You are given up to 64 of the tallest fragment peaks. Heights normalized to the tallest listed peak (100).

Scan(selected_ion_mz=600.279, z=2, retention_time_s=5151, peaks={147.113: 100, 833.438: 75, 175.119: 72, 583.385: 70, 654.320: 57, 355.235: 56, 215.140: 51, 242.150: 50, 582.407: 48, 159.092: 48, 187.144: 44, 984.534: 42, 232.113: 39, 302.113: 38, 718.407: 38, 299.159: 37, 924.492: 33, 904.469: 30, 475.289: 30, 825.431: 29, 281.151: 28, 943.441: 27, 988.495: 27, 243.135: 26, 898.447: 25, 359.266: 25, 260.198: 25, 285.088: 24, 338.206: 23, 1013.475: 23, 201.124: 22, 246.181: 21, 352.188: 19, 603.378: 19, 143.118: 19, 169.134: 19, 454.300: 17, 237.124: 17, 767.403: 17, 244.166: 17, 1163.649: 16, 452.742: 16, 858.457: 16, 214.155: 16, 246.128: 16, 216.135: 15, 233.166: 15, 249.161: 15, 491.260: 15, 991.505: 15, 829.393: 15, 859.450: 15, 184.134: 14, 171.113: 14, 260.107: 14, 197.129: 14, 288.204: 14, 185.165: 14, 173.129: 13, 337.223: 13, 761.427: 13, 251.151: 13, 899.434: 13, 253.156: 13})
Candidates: {"WDMIYSGATR": 0.99}
Modifications: none; Calculated mass: 1198.5441 Da; Intensity explained: 19%; Bond coverage: 6 of 9; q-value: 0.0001; Protein: Fibronectin type III domain containing 3a (Fndc3a, A0A8I6AXU9); Measured neutral mass: 1198.543 Da; Stretches of unproven order: S6-T9
Assigned peaks: y1 (175.12); y5 (491.26); y5(2+) (246.13); y6 (654.32); y7 (767.40); y8 (898.45); y9 (1013.48); b2 (302.11); y5-H2O(2+) (237.12); imm(W) (159.09)

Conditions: Derived from Rattus norvegicus. Conditions of this sample: strain: Sprague-Dawley; material: liver; treatment: disulfiram; dose: 100 mg/kg body weight; medium: standard diet; time: 12 weeks. The proteins had been digested by trypsin. Peptides were fragmented with HCD and the spectra were recorded on Q Exactive.